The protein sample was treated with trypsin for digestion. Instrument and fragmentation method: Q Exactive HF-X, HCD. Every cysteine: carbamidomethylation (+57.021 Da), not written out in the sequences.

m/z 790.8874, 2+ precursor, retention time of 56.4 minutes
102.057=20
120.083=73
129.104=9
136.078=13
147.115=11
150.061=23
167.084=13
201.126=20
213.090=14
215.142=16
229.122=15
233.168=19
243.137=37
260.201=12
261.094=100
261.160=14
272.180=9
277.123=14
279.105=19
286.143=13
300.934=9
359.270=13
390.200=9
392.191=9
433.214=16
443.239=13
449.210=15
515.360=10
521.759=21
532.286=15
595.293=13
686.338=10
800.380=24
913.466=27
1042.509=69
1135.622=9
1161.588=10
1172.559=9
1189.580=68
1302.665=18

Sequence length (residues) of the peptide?
13 residues long.

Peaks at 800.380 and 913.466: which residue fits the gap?
It works out to 113.086, which fits leucine or isoleucine (L/I) (residue mass 113.084).

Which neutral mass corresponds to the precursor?
Applying (m/z − 1.00728) × 2 yields 1579.760 Da.

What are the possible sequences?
{"LTNHGYNIEFIEM": 0.99}

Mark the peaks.
102.057 → E immonium
120.083 → F immonium
136.078 → Y immonium
150.061 → y1
215.142 → b2
243.137 → internal-IE
261.094 → y2-H2O
277.123 → internal-EF
279.105 → y2
392.191 → y3
521.759 → b9 2+
595.293 → b10 2+
686.338 → b6
800.380 → b7
913.466 → b8
1042.509 → b9
1161.588 → a10
1172.559 → b10-NH3
1189.580 → b10
1302.665 → b11

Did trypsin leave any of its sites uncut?
No.